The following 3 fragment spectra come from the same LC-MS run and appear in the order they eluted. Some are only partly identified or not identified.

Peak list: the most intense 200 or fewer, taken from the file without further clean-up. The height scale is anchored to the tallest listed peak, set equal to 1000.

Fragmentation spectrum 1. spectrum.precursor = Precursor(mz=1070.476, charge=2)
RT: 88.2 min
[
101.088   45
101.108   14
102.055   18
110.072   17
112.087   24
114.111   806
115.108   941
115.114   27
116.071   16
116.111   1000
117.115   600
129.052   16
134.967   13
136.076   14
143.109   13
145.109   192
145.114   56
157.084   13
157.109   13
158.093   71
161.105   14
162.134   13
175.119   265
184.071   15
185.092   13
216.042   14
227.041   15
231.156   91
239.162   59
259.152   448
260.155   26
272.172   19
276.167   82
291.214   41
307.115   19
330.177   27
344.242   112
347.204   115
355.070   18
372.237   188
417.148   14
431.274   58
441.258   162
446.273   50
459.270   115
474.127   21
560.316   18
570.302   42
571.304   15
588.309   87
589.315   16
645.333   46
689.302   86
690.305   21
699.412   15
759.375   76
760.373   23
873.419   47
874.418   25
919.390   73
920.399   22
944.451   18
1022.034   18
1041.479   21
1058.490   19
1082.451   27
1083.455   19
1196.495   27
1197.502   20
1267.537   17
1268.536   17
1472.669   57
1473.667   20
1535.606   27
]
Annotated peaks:
175.119  y1
276.167  y2
347.204  y3
446.273  y4
689.302  y5
919.390  y7
1082.451  y8
1196.495  y9
1267.537  y10
259.152  b1
372.237  b2
459.270  b3
588.309  b4
645.333  b5
759.375  b6
873.419  b7
944.451  b8
1058.490  b9
157.109  y1-H2O
158.093  y1-NH3
330.177  y3-NH3
1535.606  y13-NH3
441.258  b3-H2O
570.302  b4-H2O
1041.479  b9-NH3
231.156  a1
344.242  a2
431.274  a3
560.316  a4
474.127  internal TEY(+79.97)
102.055  imm E
112.087  imm R-NH3
136.076  imm Y
216.042  imm Y(ph)
145.109  cleaved tag
114.111  reporter ion
115.108  reporter ion
115.114  reporter ion
116.111  reporter ion
117.115  reporter ion
260.155  b1 isotope
571.304  b4-H2O isotope
589.315  b4 isotope
690.305  y5 isotope
760.373  b6 isotope
874.418  b7 isotope
920.399  y7 isotope
1083.455  y8 isotope
1197.502  y9 isotope
1268.536  y10 isotope
Top candidate: (+144.10)-NLSEGNNANYTEY(+79.97)VATR
ID confidence: 98%

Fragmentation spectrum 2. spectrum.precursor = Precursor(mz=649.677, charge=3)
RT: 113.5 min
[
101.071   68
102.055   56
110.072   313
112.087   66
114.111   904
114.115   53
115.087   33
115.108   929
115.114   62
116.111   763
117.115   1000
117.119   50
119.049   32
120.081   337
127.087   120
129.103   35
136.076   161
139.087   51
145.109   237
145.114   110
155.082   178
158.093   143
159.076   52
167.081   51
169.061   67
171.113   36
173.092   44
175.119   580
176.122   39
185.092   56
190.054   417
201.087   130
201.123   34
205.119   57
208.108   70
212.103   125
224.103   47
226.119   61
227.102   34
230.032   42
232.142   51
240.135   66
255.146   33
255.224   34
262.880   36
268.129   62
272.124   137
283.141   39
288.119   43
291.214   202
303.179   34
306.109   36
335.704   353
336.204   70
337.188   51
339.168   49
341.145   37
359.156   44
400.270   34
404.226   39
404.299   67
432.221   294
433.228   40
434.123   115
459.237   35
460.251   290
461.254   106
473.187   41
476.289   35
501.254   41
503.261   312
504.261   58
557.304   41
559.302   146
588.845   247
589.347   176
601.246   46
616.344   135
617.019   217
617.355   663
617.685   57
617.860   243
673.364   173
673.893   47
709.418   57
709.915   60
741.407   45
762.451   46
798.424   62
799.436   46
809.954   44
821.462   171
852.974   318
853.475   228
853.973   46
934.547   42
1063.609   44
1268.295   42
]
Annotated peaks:
175.119  y1
335.704  y5 2+
232.142  b1
303.179  b2
432.221  b3
503.261  b4
616.344  b5
673.364  b6
158.093  y1-NH3
476.289  y8-H3PO4 2+
588.845  y11-H3PO4 2+
617.355  y12-H3PO4 2+
673.893  y13-H3PO4 2+
709.418  y14-H3PO4 2+
404.226  a3
617.019  precursor-H3PO4 3+
212.103  internal GPG
226.119  internal PGA
272.124  internal AEA
283.141  internal GPGA
102.055  imm E
112.087  imm R-NH3
145.109  cleaved tag
114.111  reporter ion
114.115  reporter ion
115.108  reporter ion
115.114  reporter ion
116.111  reporter ion
117.115  reporter ion
117.119  reporter ion
176.122  y1 isotope
336.204  y5 2+ isotope
433.228  b3 isotope
504.261  b4 isotope
589.347  y11-H3PO4 2+ isotope
617.860  y12-H3PO4 2+ isotope
709.915  y14-H3PO4 2+ isotope
Top candidate: (+144.10)-SAEALGPGALVS(+79.97)PRLER
ID confidence: 99%

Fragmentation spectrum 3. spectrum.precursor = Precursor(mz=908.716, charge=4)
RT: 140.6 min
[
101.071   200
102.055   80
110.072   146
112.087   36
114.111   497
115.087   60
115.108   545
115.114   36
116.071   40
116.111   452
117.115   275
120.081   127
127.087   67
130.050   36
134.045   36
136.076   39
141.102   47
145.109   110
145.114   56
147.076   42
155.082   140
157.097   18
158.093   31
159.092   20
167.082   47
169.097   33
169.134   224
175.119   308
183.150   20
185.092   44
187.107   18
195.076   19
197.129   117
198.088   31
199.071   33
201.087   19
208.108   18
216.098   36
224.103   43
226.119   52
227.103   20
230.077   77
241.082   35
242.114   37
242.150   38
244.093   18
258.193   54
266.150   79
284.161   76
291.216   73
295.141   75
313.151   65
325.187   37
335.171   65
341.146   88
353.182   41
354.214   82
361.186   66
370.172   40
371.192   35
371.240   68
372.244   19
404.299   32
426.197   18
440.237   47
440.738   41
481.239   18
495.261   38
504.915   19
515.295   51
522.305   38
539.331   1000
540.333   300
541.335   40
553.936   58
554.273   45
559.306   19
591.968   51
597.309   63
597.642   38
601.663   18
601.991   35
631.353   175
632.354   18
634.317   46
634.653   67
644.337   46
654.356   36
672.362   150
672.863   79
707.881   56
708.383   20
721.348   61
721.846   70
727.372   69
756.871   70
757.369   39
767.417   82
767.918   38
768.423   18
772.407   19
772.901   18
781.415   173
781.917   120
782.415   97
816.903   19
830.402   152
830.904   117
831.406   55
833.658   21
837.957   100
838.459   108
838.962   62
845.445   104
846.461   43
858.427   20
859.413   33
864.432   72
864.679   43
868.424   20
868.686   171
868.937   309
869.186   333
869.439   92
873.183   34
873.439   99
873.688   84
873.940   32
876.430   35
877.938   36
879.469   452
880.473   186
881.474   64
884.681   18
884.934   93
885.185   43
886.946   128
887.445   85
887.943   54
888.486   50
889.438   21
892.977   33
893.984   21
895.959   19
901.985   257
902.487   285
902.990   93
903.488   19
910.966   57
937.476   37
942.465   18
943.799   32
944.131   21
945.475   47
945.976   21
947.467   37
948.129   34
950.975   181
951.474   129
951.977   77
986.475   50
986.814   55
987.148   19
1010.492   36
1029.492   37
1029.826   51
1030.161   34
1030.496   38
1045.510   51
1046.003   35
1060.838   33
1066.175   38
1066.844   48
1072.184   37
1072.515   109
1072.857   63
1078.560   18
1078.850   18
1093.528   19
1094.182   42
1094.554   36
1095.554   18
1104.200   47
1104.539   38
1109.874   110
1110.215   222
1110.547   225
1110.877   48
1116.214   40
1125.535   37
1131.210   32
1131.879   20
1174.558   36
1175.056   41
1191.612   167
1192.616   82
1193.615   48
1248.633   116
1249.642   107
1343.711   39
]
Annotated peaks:
175.119  y1
371.240  y3
539.331  y5
654.356  y6
879.469  y8
440.237  y8 2+
1094.554  y10
1191.612  y11
1248.633  y12
361.186  b2
721.348  b9 2+
481.239  b9 3+
756.871  b10 2+
504.915  b10 3+
830.402  b11 2+
553.936  b11 3+
886.946  b12 2+
950.975  b13 2+
634.317  b13 3+
158.093  y1-NH3
354.214  y3-NH3
522.305  y5-NH3
495.261  y9-H2O 2+
1343.711  b9-H3PO4
672.362  b9-H3PO4 2+
707.881  b10-H3PO4 2+
781.415  b11-H3PO4 2+
837.957  b12-H3PO4 2+
877.938  b12-H2O 2+
901.985  b13-H3PO4 2+
942.465  b13-NH3 2+
127.087  internal GP-CO
141.102  internal PA-CO
155.082  internal GP
157.097  internal PS-CO
167.082  internal PS-H2O
169.097  internal PA
169.134  internal PV-CO
185.092  internal PS
187.107  internal VS
197.129  internal PV
198.088  internal SQ-H2O
216.098  internal SQ
224.103  internal GPS-H2O
226.119  internal QP
242.114  internal GPS
242.150  internal LQ
244.093  internal QD
266.150  internal PAP
284.161  internal PVS
295.141  internal PSQ-H2O
313.151  internal PSQ
325.187  internal QPV
341.146  internal PQD
370.172  internal GPSQ
371.192  internal PVSS
101.071  imm Q
102.055  imm E
112.087  imm R-NH3
120.081  imm F
145.109  cleaved tag
114.111  reporter ion
115.108  reporter ion
115.114  reporter ion
116.111  reporter ion
117.115  reporter ion
372.244  y3 isotope
440.738  y8 2+ isotope
540.333  y5 isotope
541.335  y5 2nd isotope
554.273  b11 3+ isotope
634.653  b13 3+ isotope
672.863  b9-H3PO4 2+ isotope
708.383  b10-H3PO4 2+ isotope
721.846  b9 2+ isotope
757.369  b10 2+ isotope
781.917  b11-H3PO4 2+ isotope
782.415  b11-H3PO4 2+ 2nd isotope
830.904  b11 2+ isotope
831.406  b11 2+ 2nd isotope
838.459  b12-H3PO4 2+ isotope
838.962  b12-H3PO4 2+ 2nd isotope
880.473  y8 isotope
881.474  y8 2nd isotope
887.445  b12 2+ isotope
887.943  b12 2+ 2nd isotope
902.487  b13-H3PO4 2+ isotope
902.990  b13-H3PO4 2+ 2nd isotope
903.488  b13-H3PO4 2+ 3rd isotope
951.474  b13 2+ isotope
951.977  b13 2+ 2nd isotope
1095.554  y10 isotope
1192.616  y11 isotope
1193.615  y11 2nd isotope
1249.642  y12 isotope
Top candidate: (+144.10)-TDS(+79.97)REQK(+144.10)LDAFLQPVSSLGPSQPQDPAPVR
ID confidence: 75%
Not ruled out: (+144.10)-T(+79.97)DSREQK(+144.10)LDAFLQPVSSLGPSQPQDPAPVR [10%]
The peaks do not settle the modification site.

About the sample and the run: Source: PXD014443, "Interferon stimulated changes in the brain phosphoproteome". Species: Mus musculus. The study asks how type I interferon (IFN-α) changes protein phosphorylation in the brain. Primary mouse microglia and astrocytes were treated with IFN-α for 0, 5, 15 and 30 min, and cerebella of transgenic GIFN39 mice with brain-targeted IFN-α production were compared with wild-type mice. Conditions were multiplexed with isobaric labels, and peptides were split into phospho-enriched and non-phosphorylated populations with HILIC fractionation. Sample conditions: material: primary astrocytes; extract: singly phosphorylated peptides; fraction: 2. Proteins were cut into peptides with trypsin. Instrument = Q Exactive.